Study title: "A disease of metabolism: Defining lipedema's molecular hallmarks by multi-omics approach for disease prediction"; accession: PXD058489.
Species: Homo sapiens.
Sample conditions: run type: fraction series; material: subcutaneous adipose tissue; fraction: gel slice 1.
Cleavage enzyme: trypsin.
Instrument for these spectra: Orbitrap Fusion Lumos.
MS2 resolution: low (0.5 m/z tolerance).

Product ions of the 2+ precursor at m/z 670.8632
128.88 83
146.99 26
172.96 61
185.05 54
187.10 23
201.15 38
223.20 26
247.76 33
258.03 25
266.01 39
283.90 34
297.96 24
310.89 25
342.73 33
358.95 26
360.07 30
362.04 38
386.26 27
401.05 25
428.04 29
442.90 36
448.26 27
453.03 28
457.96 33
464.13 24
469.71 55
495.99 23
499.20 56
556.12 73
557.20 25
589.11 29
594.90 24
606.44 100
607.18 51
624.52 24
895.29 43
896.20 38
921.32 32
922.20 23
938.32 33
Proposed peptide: VTTTPK[Carbamyl]NGPGPTK (confidence 0.90)
Formula: C57H97N17O20
Calculated monoisotopic mass: 1339.7096 Da
Explained intensity: 37%
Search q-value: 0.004
Taxon: Homo sapiens
Observed mass: 1339.712 Da
Order not shown by the fragments: V1-T2, P5-N7, P9-P11
Interpreted peaks: 128.88 y(1)-H2O, 146.99 y(1), 172.96 a(2), 201.15 b(2), 247.76 y(2), 283.90 b(3)-H2O, 469.71 y(9)++, 499.20 y(5), 556.12 y(6), 557.20 y(6) iso1, 921.32 b(9)-H2O or y(9)-NH3, 938.32 y(9)